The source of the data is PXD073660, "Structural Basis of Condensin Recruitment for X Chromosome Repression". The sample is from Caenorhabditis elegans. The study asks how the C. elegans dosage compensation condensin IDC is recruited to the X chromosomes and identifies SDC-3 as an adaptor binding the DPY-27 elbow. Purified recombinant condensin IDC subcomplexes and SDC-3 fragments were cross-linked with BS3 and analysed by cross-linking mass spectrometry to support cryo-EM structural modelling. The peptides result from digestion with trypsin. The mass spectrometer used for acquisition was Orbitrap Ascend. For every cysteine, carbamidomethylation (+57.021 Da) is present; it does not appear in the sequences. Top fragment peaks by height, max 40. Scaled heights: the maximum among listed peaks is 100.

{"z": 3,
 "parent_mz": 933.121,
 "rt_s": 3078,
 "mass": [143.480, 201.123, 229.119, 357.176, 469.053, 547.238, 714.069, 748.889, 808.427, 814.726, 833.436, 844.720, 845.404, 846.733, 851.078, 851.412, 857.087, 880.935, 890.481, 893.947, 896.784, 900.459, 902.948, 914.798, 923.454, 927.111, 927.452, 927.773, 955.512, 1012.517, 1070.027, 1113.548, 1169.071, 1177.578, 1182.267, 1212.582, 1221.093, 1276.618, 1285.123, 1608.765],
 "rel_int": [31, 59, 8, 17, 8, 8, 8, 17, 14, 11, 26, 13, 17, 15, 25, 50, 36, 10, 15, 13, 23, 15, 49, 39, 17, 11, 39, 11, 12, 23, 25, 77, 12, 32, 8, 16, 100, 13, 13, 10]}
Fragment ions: 833.436 = y7, 748.889 = y12^2+, 890.481 = y15^2+, 1012.517 = y17^2+, 1070.027 = y18^2+, 1113.548 = y19^2+, 1177.578 = y20^2+, 1221.093 = y21^2+, 1285.123 = y22^2+, 857.087 = y22^3+, 229.119 = b2, 357.176 = b3, 1169.071 = y20-NH3^2+, 1212.582 = y21-NH3^2+, 1276.618 = y22-NH3^2+, 201.123 = a2, 927.111 = prec-H2O^3+, 927.452 = prec-NH3^3+
Candidate: DIQSQSDDEALVTKYRN(+0.98)DLESLTR (confidence 0.85)
PTMs: deamidation on N17; Chemical formula: C116H189N33O47; Monoisotopic mass: 2796.3414 Da; Explained intensity: 57%; Bonds covered: 9 of 23; Protein match: Mitotic chromosome and X-chromosome-associated protein mix-1 (mix-1, Q09591); Location: 361-384